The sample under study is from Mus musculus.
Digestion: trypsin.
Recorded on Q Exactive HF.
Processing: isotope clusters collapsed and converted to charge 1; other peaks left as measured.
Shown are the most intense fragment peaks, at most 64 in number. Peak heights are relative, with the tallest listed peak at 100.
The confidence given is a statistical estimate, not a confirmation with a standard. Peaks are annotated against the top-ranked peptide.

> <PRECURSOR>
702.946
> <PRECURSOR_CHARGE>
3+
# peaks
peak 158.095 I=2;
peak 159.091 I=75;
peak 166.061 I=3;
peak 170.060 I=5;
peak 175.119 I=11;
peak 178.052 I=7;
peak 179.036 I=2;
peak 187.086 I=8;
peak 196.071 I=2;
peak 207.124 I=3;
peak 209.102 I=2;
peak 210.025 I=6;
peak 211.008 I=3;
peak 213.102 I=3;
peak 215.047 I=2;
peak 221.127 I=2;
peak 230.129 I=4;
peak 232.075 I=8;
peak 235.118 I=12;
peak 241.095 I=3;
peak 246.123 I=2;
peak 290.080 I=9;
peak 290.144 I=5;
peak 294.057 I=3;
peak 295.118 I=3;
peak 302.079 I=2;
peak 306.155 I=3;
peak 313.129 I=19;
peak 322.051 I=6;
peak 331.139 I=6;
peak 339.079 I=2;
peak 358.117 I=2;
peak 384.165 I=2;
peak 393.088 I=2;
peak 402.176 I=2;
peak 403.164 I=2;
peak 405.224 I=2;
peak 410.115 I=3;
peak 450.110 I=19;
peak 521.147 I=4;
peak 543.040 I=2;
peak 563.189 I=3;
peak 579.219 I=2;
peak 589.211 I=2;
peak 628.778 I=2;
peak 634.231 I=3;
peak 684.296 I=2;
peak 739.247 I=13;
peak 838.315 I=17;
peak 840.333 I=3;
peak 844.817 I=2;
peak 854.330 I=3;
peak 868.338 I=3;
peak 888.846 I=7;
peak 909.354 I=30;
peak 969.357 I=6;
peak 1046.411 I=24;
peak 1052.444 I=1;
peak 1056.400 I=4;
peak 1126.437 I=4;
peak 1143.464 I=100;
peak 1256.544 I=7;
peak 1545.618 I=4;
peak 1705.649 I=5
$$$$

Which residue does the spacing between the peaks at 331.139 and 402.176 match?
For a gap of 71.037, the match is alanine (A), with residue mass 71.037.

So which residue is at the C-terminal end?
Arginine (R).

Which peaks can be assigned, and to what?
1143.464 is y9+, 159.091 is imm. W, 909.354 is y7+, 1046.411 is y8+, 313.129 is b3-H2O+, 450.110 is int C[+57.0215]C[+57.0215]Q[+0.9840], 838.315 is y6+, 739.247 is y5+, 235.118 is int PH, 175.119 is y1+, 290.080 is int C[+57.0215]Q[+0.9840], 232.075 is int AC[+57.0215], 1256.544 is y10+, 888.846 is y14++, 331.139 is b3+, 290.144 is y2+, 1705.649 is y13+, 1545.618 is y12+, 521.147 is int AC[+57.0215]C[+57.0215]Q[+0.9840], 1126.437 is y9-NH3+, 207.124 is int PH-CO, 306.155 is int PHA, 844.817 is b14++, 579.219 is y4+, 209.102 is int HA, 405.224 is int PHAV, 402.176 is b4+, 384.165 is b4-H2O+, 684.296 is y11-H2O++, 403.164 is int C[+57.0215]Q[+0.9840]L, 628.778 is y10++

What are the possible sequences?
GSWAC[+57.0215]C[+57.0215]Q[+0.9840]LPHAVC[+57.0215]C[+57.0215]EDR [0.99]

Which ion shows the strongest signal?
m/z 1143.464 is y9+: the last 9 residues (PHAVCCEDR), charge 1+.